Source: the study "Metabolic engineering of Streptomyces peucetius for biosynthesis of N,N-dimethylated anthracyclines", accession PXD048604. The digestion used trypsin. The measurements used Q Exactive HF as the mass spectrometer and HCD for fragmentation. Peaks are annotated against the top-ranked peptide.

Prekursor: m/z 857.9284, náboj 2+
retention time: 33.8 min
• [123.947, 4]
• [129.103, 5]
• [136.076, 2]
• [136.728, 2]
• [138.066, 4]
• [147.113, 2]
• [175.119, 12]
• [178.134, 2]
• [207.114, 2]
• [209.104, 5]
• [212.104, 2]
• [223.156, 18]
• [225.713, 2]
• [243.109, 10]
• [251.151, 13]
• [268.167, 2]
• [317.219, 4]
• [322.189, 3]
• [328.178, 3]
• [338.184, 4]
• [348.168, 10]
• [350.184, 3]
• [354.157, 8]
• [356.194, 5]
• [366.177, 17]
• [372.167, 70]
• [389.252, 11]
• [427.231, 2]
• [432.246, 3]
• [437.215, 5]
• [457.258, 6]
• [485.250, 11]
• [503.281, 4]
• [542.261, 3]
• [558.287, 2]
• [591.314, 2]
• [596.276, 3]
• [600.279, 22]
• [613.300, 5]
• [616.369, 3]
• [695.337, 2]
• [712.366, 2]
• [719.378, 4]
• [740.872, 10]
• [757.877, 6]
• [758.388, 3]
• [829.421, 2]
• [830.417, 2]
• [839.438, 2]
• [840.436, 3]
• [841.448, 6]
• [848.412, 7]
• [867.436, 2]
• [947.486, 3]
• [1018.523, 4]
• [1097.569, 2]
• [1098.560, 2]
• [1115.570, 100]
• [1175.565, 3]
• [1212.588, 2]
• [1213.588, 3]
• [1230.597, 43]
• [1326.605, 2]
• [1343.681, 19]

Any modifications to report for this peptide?
No modification to report.

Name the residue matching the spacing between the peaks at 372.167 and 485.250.
The separation is 113.083, consistent with leucine or isoleucine (L/I) at residue mass 113.084.

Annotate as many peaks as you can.
y10 at 1115.570 | b3 at 372.167 | y11 at 1230.597 | b5 at 600.279 | y12 at 1343.681 | int HI-CO at 223.156 | int HID at 366.177 | int HI at 251.151 | y1 at 175.119 | y3 at 389.252 | b4 at 485.250 | y13 2+ at 740.872 | b3-H2O at 354.157 | y7 at 848.412 | a4 at 457.258 | int AH at 209.104 | int AHID at 437.215 | y9 at 1018.523 | y8 at 947.486 | int AHI at 322.189 | y11-H2O isotope at 1213.588 | b12 at 1326.605 | imm(Y) at 136.076 | y5 at 591.314 | a2 at 207.114 | a8 at 839.438 | int PAV at 268.167 | y10-H2O at 1097.569 | y10 2+ at 558.287 | b8 at 867.436 | y11-H2O at 1212.588

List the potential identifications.
1) YAHIDPAVEQSDLTR	0.99

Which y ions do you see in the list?
y1, y3, y5, y7, y8, y9, y10, y11, y12 and y13.

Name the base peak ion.
That's y10 at m/z 1115.570, in other words the last 10 residues (PAVEQSDLTR), charge 1+.

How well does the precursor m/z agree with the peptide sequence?
The mass error is +5.8 ppm, as the calculated m/z is 857.9234.

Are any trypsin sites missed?
The peptide contains none.